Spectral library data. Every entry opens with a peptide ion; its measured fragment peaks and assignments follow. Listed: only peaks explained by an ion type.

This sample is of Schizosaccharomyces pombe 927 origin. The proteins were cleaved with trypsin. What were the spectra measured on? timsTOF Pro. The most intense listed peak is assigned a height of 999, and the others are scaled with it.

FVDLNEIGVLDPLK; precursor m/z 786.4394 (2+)
{219.147, 140} [a2]
{343.162, 80} [int. DLN]
{357.253, 188} [y3]
{362.172, 864} [b3]
{472.202, 135} [int. DLNE]
{472.277, 372} [y4]
{585.361, 262} [y5]
{589.296, 76} [b5]
{701.310, 80} [b6-NH3]
{718.343, 129} [b6]
{741.451, 999} [y7]
{854.533, 530} [y8]
{1097.623, 182} [y10]
Estimated confidence: almost certain

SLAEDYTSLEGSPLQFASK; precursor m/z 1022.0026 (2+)
{429.200, 401} [int. LAED]
{452.250, 791} [y4]
{498.222, 491} [b5-H2O]
{516.229, 403} [b5]
{580.314, 510} [y5]
{651.299, 444} [a6]
{679.292, 829} [b6]
{780.330, 408} [b7]
{790.442, 945} [y7]
{813.395, 240} [y15-NH3^2]
{877.479, 745} [y8]
{934.508, 845} [y9]
{980.460, 589} [b9]
{1063.546, 999} [y10]
{1176.623, 403} [y11]
{1263.641, 441} [y12]
Estimated confidence: almost certain